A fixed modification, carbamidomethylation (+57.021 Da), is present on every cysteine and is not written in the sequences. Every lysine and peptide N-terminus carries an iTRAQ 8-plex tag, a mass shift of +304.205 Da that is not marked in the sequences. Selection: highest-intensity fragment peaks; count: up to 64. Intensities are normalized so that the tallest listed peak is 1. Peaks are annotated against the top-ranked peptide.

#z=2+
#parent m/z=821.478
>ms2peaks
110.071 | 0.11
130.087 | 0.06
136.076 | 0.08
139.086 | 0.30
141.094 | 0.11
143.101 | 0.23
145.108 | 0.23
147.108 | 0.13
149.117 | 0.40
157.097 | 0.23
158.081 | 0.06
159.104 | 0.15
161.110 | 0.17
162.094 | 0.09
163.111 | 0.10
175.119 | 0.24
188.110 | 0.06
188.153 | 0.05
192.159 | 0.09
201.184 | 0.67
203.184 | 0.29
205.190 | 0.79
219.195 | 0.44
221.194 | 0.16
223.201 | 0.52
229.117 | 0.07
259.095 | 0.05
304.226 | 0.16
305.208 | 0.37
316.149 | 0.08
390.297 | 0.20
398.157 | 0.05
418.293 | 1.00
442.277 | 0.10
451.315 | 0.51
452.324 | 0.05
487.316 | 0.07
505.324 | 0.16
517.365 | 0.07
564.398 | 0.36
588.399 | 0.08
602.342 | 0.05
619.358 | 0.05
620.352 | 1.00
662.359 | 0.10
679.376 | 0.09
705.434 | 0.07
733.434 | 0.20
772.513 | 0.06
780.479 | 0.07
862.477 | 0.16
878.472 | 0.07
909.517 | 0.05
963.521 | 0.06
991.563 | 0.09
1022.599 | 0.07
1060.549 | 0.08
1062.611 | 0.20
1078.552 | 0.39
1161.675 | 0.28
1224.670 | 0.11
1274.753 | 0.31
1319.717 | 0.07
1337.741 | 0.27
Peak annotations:
y1 +K 451.315
y2 +L 564.398
y4 +TD 780.479
y5 +Q(+0.98) 909.517
y6 +I 1022.599
b1 +L 418.293
b2 +S 505.324
b3 +D 620.352
b4 +I 733.434
b5 +Q(+0.98) 862.477
b6 +T 963.521
b7 +D 1078.552
b2-H2O 487.316
b3-H2O 602.342
b7-H2O 1060.549
a1 390.297
SDI internal 316.149
intact tag 305.208
Suggested sequence: LSDIQ(+0.98)TDLK
Confidence: almost certain
Could also be: -
Monoisotopic mass: 1640.9446 Da; Intensity explained: 38%; Bonds covered: 8 of 8; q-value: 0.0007

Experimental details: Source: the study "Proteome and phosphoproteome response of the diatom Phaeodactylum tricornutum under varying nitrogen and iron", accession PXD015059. The biological material was derived from Phaeodactylum tricornutum. Conditions of this sample: material: cells. Enzymatic digestion was performed using trypsin. Instrument for these spectra: LTQ Orbitrap Velos.